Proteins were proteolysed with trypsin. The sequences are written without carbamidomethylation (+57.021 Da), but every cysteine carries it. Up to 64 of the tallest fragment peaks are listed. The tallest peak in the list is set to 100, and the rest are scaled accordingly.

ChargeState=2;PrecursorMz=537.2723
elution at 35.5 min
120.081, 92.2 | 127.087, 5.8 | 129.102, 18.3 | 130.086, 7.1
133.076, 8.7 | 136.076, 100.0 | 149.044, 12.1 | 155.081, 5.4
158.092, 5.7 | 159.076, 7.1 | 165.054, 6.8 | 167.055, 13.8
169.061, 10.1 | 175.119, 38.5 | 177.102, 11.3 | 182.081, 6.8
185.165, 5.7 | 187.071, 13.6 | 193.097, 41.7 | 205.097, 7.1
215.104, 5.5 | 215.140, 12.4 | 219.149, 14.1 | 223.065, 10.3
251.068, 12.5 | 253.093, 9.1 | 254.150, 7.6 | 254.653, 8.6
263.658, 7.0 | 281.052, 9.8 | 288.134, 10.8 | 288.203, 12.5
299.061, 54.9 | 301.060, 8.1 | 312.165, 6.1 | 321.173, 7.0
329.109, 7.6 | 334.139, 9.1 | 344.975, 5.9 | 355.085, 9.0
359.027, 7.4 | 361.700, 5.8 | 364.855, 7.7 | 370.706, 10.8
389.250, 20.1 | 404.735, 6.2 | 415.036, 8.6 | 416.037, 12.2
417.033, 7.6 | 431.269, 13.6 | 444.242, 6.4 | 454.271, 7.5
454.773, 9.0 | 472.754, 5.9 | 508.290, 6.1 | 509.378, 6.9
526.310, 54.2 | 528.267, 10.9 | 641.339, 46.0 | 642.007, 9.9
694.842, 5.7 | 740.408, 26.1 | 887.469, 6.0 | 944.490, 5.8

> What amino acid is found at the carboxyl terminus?
Arginine, R.

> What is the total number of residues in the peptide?
Residue count: 9.

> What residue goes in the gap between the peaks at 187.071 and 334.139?
The match is phenylalanine (F): gap 147.068, residue mass 147.068.

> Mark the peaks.
immonium F at 120.081 | y4 at 526.310 | y5 at 641.339 | y1 at 175.119 | y6 at 740.408 | y3 at 389.250 | b2 at 187.071 | y2 at 288.203 | internal-TL at 215.140 | internal-GF-CO at 177.102 | prec-H2O++ at 528.267 | y6++ at 370.706 | b2-H2O at 169.061 | b3 at 334.139 | internal-DH at 253.093 | y4-H2O++ at 254.653 | a2 at 159.076 | internal-GF at 205.097 | y5++ at 321.173 | y4++ at 263.658 | y7++ at 444.242 | y5-H2O++ at 312.165 | y4-H2O at 508.290 | y7 at 887.469 | y8++ at 472.754 | y8 at 944.490 | y6-H2O++ at 361.700 | y1-NH3 at 158.092 | internal-VD at 215.104

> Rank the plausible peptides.
EGFVDHTLR
Chance of being right: 99%

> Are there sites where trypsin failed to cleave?
Missed cleavages: none.

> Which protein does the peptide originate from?
Transcription-repair-coupling factor (mfd, A0A918PRY5, Echinicola pacifica), residues 393 to 401.

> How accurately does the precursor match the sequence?
Computed m/z 537.2724, giving -0.1 ppm error.

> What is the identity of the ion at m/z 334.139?
m/z 334.139, ion b3, the first 3 residues (EGF), charge 1+.